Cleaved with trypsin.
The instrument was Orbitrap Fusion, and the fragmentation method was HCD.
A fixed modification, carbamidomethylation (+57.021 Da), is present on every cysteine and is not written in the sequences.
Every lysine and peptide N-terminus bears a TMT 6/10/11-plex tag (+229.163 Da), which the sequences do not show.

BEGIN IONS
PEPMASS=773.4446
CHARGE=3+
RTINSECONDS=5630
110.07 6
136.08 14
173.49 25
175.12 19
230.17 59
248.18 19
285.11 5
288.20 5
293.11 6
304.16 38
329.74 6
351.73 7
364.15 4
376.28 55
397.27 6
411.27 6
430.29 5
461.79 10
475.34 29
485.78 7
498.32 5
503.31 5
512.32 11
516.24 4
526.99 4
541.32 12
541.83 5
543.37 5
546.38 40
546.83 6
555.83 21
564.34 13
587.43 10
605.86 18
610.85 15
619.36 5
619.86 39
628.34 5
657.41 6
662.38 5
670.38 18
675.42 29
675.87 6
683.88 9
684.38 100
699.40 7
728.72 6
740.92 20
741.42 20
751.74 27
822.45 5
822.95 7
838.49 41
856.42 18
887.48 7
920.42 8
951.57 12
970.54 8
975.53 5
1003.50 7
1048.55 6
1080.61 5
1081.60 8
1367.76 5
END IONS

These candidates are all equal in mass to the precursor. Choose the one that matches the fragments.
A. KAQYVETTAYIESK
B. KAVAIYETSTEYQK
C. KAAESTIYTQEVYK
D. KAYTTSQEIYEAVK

Option D: KAYTTSQEIYEAVK. How many b and y ions match? 3 for A, 3 for B, 3 for C and 18 for D.

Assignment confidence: 99%
Peaks accounted for: imm Y at 136.08, intact tag at 230.17, int YE at 293.11, b2(2+) at 329.74, int YEA at 364.15, y1 at 376.28, b3(2+) at 411.27, b4(2+) at 461.79, y2 at 475.34, b5-H2O(2+) at 503.31, b5(2+) at 512.32, y3 at 546.38, b6-H2O(2+) at 546.83, b6(2+) at 555.83, b1 at 587.43, b7-H2O(2+) at 610.85, b7(2+) at 619.86, y4-H2O at 657.41, y4 at 675.42, b8-NH3(2+) at 675.87, b8(2+) at 684.38, b9(2+) at 740.92, b10(2+) at 822.45, b10(2+) isotope at 822.95, y5 at 838.49, y6 at 951.57, y7 at 1080.61, b8 at 1367.76